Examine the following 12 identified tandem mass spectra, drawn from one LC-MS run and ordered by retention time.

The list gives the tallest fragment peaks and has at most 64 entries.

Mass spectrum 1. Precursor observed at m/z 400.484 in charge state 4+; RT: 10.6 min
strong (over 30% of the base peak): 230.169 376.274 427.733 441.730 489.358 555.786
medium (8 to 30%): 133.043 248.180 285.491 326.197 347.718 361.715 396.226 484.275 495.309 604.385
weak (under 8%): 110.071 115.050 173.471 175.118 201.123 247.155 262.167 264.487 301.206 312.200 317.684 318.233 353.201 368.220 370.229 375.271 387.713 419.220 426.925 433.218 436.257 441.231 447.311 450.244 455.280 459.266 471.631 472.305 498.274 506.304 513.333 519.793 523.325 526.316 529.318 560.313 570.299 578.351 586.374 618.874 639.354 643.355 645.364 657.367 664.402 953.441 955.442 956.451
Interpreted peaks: y1+ at 376.27, y2+ at 489.36, y3+ at 604.39, b2+ at 523.33, b2++ at 262.17, b3++ at 326.20, b4++ at 361.72, b5++ at 441.73, b6++ at 498.27, b7++ at 555.79, y3-H2O+ at 586.37, b2-NH3+ at 506.30, b3-NH3++ at 317.68, b4-NH3++ at 353.20, b5-NH3++ at 433.22, parent-NH3++++ at 396.23, H immonium at 110.07, C(cam) immonium at 133.04, tag ion at 230.17
Match: [+229.1629]-RHQAC[+57.0215]IDLK[+229.1629] (secure)

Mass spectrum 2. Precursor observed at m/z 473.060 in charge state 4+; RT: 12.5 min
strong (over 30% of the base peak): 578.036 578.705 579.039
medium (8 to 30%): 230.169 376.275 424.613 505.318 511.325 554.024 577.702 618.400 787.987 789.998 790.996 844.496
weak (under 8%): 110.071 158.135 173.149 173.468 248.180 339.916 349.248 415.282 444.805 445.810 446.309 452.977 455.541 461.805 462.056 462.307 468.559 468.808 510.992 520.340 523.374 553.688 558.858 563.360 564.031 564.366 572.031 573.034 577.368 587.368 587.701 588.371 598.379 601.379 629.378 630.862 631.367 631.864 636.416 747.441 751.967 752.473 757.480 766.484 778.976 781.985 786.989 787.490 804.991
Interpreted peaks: y1+ at 376.28, y2+ at 505.32, y3+ at 618.40, y4+ at 747.44, y5+ at 844.50, y6++ at 601.38, y7+++ at 520.34, b3++ at 523.37, b3+++ at 349.25, b5++ at 636.42, b5+++ at 424.61, b6+++ at 462.31, b7++ at 757.48, parent-H2O++++ at 468.56, parent-NH3++++ at 468.81, tag ion at 230.17
Match: [+229.1629]-TK[+229.1629]K[+229.1629]PELEK[+229.1629] (probable)

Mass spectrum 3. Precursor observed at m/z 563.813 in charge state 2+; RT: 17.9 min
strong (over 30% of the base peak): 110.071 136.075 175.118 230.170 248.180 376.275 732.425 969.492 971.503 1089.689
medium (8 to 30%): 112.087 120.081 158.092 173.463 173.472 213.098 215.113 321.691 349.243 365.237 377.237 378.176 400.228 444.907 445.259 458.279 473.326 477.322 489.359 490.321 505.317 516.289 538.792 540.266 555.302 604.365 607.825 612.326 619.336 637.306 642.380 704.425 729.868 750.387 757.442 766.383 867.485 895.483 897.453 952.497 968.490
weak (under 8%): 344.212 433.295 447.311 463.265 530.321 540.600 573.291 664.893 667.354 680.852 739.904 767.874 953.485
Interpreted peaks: y1+ at 175.12, y5+ at 637.31, y6+ at 750.39, b1+ at 377.24, b2+ at 490.32, b3+ at 604.37, b4+ at 732.43, b5+ at 895.48, b6+ at 952.50, y1-NH3+ at 158.09, y2-NH3+ at 215.11, y3-NH3+ at 378.18, a1+ at 349.24, a4+ at 704.43, a5+ at 867.49, parent-NH3++ at 555.30, R-NH3 immonium at 112.09, F immonium at 120.08, Y immonium at 136.08, tag ion at 230.17
Match: [+229.1629]-FINQYGR (secure)

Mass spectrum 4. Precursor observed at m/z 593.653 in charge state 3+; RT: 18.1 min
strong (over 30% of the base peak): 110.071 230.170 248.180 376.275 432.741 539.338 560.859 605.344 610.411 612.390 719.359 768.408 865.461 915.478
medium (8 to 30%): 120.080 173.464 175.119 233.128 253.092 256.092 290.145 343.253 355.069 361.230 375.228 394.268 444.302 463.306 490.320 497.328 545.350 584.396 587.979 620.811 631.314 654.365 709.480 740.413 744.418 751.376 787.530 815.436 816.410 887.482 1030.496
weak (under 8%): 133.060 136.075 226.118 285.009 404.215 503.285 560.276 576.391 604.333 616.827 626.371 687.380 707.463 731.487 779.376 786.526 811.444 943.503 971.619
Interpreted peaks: y1+ at 376.28, y2+ at 539.34, y3+ at 654.37, y4+ at 768.41, y5+ at 915.48, y6+ at 1030.50, b1+ at 343.25, b2+ at 444.30, b4+ at 612.39, b5++ at 375.23, b6++ at 432.74, b9++ at 620.81, y4-NH3+ at 751.38, a4+ at 584.40, parent-NH3+++ at 587.98, H immonium at 110.07, F immonium at 120.08, Y immonium at 136.08, tag ion at 230.17
Match: [+229.1629]-LTPAHDFNDYK[+229.1629] (secure)

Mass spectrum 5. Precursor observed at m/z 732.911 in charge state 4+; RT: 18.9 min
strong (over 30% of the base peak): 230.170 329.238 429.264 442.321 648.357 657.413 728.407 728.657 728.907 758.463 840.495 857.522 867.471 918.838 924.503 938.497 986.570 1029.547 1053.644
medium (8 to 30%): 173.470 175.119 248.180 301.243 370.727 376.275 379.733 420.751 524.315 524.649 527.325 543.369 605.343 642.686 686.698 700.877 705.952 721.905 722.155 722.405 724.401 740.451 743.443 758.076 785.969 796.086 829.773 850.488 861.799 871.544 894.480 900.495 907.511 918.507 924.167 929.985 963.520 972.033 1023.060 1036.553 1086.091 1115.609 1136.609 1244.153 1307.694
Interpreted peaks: y1+ at 175.12, y5+ at 857.52, y5++ at 429.26, y7+ at 1053.64, y7++ at 527.33, y8++ at 705.95, y9++ at 785.97, y9+++ at 524.32, y10++ at 850.49, y11++ at 907.51, y11+++ at 605.34, y12++ at 972.03, y12+++ at 648.36, y13++ at 1029.55, y13+++ at 686.70, y14++ at 1086.09, y14+++ at 724.40, y15++ at 1136.61, y15+++ at 758.08, y16+++ at 796.09, y17++ at 1244.15, y17+++ at 829.77, y18+++ at 867.47, b1+ at 329.24, b2+ at 442.32, b3+ at 543.37, b4+ at 657.41, b5+ at 758.46, b6+ at 871.54, b7+ at 986.57, b8+ at 1115.61, b12++ at 938.50, b14++ at 1036.55, b18+++ at 918.84, y4-NH3+ at 743.44, y5-NH3+ at 840.50, y5-NH3++ at 420.75, y12-NH3++ at 963.52, b5-H2O+ at 740.45, b12-NH3++ at 929.99, a1+ at 301.24, parent-H2O++++ at 728.41, parent-NH3++++ at 728.66, tag ion at 230.17, y9+++ M+1 at 524.65, parent-NH3++++ M+1 at 728.91
Match: [+229.1629]-VITNTLDENEC[+57.0215]K[+229.1629]PVPPMK[+229.1629]R (secure)

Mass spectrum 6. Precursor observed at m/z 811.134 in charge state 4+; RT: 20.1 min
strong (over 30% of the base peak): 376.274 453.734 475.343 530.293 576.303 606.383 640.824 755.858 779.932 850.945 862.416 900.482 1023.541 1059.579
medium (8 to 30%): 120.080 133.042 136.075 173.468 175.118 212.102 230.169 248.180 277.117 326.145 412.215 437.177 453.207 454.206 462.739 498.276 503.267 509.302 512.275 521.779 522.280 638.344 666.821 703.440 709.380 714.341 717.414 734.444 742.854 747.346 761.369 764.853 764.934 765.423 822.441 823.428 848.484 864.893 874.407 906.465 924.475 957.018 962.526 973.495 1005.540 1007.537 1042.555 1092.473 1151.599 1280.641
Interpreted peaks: y1+ at 376.27, y2+ at 475.34, y3+ at 606.38, y4+ at 734.44, y5+ at 848.48, y6+ at 962.53, y7+ at 1059.58, y7++ at 530.29, b3+ at 509.30, b4+ at 638.34, b5+ at 709.38, b6+ at 823.43, b6++ at 412.22, b7+ at 924.48, b7++ at 462.74, b8+ at 1023.54, b8++ at 512.28, b9+ at 1151.60, b9++ at 576.30, b10+ at 1280.64, b10++ at 640.82, b11++ at 714.34, y4-NH3+ at 717.41, y7-NH3+ at 1042.56, y7-NH3++ at 521.78, b7-H2O+ at 906.47, b7-H2O++ at 453.73, b8-H2O++ at 503.27, b12-H2O++ at 755.86, b14-H2O++ at 864.89, PN internal at 212.10, FE internal at 277.12, PNN internal at 326.15, PNNQ internal at 454.21, F immonium at 120.08, C(cam) immonium at 133.04, tag ion at 230.17, y7-NH3++ M+1 at 522.28
Match: [+229.1629]-AAHEANTVQEM[+15.9949]TMSC[+57.0215]FEPNNQMVK[+229.1629] (probable)

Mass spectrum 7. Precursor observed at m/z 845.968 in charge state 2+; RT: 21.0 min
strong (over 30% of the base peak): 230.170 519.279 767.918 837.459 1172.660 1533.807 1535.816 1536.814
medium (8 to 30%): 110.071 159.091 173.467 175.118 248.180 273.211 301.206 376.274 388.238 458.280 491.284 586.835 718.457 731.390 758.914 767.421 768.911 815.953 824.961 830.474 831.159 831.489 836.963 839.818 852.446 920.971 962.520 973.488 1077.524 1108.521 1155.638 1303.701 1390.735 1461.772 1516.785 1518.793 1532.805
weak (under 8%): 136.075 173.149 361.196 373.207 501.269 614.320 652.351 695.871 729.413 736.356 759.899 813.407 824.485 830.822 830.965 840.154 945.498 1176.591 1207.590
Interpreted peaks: y1+ at 175.12, y3+ at 718.46, y5+ at 962.52, y7+ at 1172.66, y7++ at 586.84, y8+ at 1303.70, y8++ at 652.35, y9+ at 1390.74, y9++ at 695.87, b1+ at 301.21, b2+ at 388.24, b3+ at 519.28, b5+ at 729.41, b7+ at 973.49, b9++ at 758.91, y4-NH3+ at 830.47, y5-NH3+ at 945.50, y7-NH3+ at 1155.64, b3-H2O+ at 501.27, a1+ at 273.21, a3+ at 491.28, parent-H2O++ at 836.96, parent-NH3++ at 837.46, W immonium at 159.09, tag ion at 230.17
Match: [+229.1629]-ASMPLDEWK[+229.1629]R (secure)

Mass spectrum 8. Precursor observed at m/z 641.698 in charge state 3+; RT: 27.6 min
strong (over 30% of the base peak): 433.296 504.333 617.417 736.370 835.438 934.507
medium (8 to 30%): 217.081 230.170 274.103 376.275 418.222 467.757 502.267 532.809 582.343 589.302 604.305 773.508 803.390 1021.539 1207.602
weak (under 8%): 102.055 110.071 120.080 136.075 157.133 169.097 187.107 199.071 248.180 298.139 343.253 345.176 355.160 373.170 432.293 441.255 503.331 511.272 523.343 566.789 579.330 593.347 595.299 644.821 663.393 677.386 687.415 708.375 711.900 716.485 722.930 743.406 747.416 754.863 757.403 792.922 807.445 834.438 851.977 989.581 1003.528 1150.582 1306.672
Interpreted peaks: y1+ at 376.28, y2+ at 433.30, y3+ at 504.33, y4+ at 617.42, y5+ at 716.49, y6+ at 773.51, y8+ at 989.58, b3+ at 589.30, b4+ at 736.37, b5+ at 835.44, b6+ at 934.51, b7+ at 1021.54, b8+ at 1150.58, b9+ at 1207.60, b10+ at 1306.67, b7-H2O+ at 1003.53, a4+ at 708.38, a5+ at 807.45, VS-H2O internal at 169.10, VS internal at 187.11, SE-H2O internal at 199.07, SE internal at 217.08, SEG internal at 274.10, VSEG internal at 373.17, E immonium at 102.06, F immonium at 120.08, tag ion at 230.17
Match: [+229.1629]-ETEFVVSEGVLAGK[+229.1629] (secure)

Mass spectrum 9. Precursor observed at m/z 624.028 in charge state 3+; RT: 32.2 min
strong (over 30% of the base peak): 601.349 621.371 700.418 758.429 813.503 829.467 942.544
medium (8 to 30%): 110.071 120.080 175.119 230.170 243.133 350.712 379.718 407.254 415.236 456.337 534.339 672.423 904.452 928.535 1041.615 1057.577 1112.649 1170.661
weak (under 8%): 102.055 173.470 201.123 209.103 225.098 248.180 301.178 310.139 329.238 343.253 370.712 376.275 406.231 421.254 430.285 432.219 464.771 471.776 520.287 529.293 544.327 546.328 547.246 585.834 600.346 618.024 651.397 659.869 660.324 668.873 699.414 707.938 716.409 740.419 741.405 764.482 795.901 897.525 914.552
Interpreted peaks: y1+ at 175.12, y3+ at 421.25, y4+ at 534.34, y5+ at 621.37, y6+ at 758.43, y6++ at 379.72, y7+ at 829.47, y7++ at 415.24, y8+ at 928.54, y8++ at 464.77, y9+ at 1057.58, y9++ at 529.29, y10+ at 1170.66, y10++ at 585.83, b1+ at 329.24, b2+ at 430.29, b3+ at 544.33, b4+ at 601.35, b5+ at 700.42, b6+ at 813.50, b7+ at 942.54, b8+ at 1041.62, b9+ at 1112.65, b11++ at 668.87, y6-H2O+ at 740.42, y6-NH3+ at 741.41, y6-H2O++ at 370.71, y7-H2O++ at 406.23, y9-H2O++ at 520.29, b11-H2O++ at 659.87, b12-H2O++ at 716.41, a5+ at 672.42, a7+ at 914.55, parent-H2O+++ at 618.02, SI internal at 201.12, AH internal at 209.10, HS internal at 225.10, LE internal at 243.13, E immonium at 102.06, H immonium at 110.07, F immonium at 120.08, tag ion at 230.17
Match: [+229.1629]-VTNGVLEVAHSIFVR (secure)

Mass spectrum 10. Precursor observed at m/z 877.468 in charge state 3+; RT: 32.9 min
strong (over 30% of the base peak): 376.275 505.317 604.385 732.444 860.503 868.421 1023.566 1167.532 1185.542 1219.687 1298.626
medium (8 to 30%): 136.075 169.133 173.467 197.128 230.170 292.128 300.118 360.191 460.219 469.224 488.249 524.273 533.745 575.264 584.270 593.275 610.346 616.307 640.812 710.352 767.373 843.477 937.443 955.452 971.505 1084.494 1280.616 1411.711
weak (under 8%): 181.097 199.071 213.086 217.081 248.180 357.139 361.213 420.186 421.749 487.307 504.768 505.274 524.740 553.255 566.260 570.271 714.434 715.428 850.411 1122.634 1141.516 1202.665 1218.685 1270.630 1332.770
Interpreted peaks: y1+ at 376.28, y2+ at 505.32, y3+ at 604.39, y4+ at 732.44, y5+ at 860.50, y6+ at 1023.57, y7+ at 1122.63, y8+ at 1219.69, y8++ at 610.35, y9+ at 1332.77, b1+ at 361.21, b2+ at 524.27, b3+ at 710.35, b4+ at 767.37, b5+ at 868.42, b6+ at 955.45, b7+ at 1084.49, b8+ at 1185.54, b9+ at 1298.63, b10+ at 1411.71, y2-H2O+ at 487.31, y4-H2O+ at 714.43, y5-NH3+ at 843.48, y5-H2O++ at 421.75, y8-NH3+ at 1202.67, b5-H2O+ at 850.41, b6-H2O+ at 937.44, b8-H2O+ at 1167.53, b9-H2O+ at 1280.62, a9+ at 1270.63, PV-CO internal at 169.13, PV internal at 197.13, SE-H2O internal at 199.07, SE internal at 217.08, YQ internal at 292.13, PVY internal at 360.19, YQQ internal at 420.19, PVYQ internal at 488.25, PVYQQ internal at 616.31, Y immonium at 136.08, tag ion at 230.17
Match: [+229.1629]-MYWGTSETLLPVYQQVEK[+229.1629] (secure)

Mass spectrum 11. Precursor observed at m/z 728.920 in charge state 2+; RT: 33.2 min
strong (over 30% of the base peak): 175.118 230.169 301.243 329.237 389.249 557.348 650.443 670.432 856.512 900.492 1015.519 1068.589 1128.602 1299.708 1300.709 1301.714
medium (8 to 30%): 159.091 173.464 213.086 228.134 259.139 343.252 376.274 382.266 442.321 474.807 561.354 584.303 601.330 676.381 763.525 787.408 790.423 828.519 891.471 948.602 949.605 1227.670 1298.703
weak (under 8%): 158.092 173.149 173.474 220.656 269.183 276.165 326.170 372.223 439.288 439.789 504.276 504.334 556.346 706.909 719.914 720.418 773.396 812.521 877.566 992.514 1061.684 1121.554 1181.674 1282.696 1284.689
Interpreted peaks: y1+ at 175.12, y2+ at 276.17, y3+ at 389.25, y4+ at 504.28, y5+ at 601.33, y6+ at 787.41, y7+ at 900.49, y8+ at 1015.52, y9+ at 1128.60, b1+ at 329.24, b2+ at 442.32, b3+ at 557.35, b4+ at 670.43, b5+ at 856.51, b7+ at 1068.59, b8+ at 1181.67, y1-NH3+ at 158.09, y2-NH3+ at 259.14, y3-NH3+ at 372.22, y5-NH3+ at 584.30, a1+ at 301.24, a5+ at 828.52, parent-H2O++ at 719.91, PD internal at 213.09, PDL internal at 326.17, W immonium at 159.09, tag ion at 230.17, parent-H2O++ M+1 at 720.42
Match: [+229.1629]-VIDIWPDLTR (secure)

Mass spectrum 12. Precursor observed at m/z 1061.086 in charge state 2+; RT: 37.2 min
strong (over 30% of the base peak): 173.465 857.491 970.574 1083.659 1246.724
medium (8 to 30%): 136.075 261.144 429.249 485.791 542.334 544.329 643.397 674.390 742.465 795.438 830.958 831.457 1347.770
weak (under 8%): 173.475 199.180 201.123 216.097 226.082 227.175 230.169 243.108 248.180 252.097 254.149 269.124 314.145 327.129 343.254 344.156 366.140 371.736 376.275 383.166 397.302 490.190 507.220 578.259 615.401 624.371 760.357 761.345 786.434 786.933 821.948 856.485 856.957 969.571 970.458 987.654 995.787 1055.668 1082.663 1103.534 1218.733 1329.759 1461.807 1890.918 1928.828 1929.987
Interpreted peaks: y2+ at 261.14, b1+ at 343.25, b3+ at 544.33, b4+ at 643.40, b5+ at 742.47, b6+ at 857.49, b7+ at 970.57, b8+ at 1083.66, b9+ at 1246.72, b10+ at 1347.77, b11+ at 1461.81, b10-H2O+ at 1329.76, a4+ at 615.40, a8+ at 1055.67, a9+ at 1218.73, LL-CO internal at 199.18, SL internal at 201.12, TN internal at 216.10, LL internal at 227.18, NQ internal at 243.11, NQA internal at 314.15, TNQ internal at 344.16, YTNQ internal at 507.22, Y immonium at 136.08, tag ion at 230.17
Match: [+229.1629]-LSNVVDLLYTNQASLLE (secure)

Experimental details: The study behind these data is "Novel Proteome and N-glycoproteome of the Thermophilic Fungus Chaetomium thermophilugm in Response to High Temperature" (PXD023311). Source species: Thermochaetoides thermophila. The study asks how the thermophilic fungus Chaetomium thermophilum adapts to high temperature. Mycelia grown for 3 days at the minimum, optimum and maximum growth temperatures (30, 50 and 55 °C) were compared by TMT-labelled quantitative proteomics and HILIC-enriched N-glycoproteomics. Sample conditions: strain: CGMCC 3.17990; material: mycelium; medium: CCM medium; time: 3 days growth; temperature: 30, 50 and 55 °C mixed in one TMT set; fraction: 12. The digestion used trypsin. Data were collected with HCD fragmentation on Q Exactive Plus.